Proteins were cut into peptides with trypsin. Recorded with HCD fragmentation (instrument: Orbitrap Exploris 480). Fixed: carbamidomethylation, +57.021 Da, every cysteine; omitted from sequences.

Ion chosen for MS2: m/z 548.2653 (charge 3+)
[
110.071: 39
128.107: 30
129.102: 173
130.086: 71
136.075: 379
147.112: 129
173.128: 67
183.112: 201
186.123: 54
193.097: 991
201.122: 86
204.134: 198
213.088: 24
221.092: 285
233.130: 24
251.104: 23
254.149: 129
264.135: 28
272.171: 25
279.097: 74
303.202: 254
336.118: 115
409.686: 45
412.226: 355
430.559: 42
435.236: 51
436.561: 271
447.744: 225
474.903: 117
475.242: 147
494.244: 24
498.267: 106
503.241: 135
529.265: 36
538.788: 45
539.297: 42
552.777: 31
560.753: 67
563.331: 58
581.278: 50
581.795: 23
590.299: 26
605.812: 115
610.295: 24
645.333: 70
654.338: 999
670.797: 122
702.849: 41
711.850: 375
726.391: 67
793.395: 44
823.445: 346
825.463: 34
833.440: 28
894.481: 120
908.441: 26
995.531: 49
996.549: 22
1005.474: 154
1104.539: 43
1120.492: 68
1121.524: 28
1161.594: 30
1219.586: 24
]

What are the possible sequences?
GYDPDHERVVGDVGK
Conf.: very strong
Not ruled out: none close

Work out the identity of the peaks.
110.071 → H immonium
129.102 → y1-18
130.086 → y1-17
136.075 → Y immonium
147.112 → y1
186.123 → y2-18
193.097 → a2
204.134 → y2
213.088 → int(DP)
221.092 → b2
251.104 → int(YD-28)
279.097 → int(YD)
303.202 → y3
336.118 → b3
436.561 → y12(3+)
474.903 → y13(3+)
475.242 → y13(3+) iso1
539.297 → y10-18(2+)
605.812 → y11(2+)
645.333 → y12-18(2+)
654.338 → y12(2+)
670.797 → b12(2+)
702.849 → y13-18(2+)
711.850 → y13(2+)
Probably co-isolated: VTAPYKYPR/2 at m/z 547.80, with b2 201.122, y2 272.171, y3 435.236, y4 563.331, y5 726.391, y6 823.445, y7 894.481, y8 995.531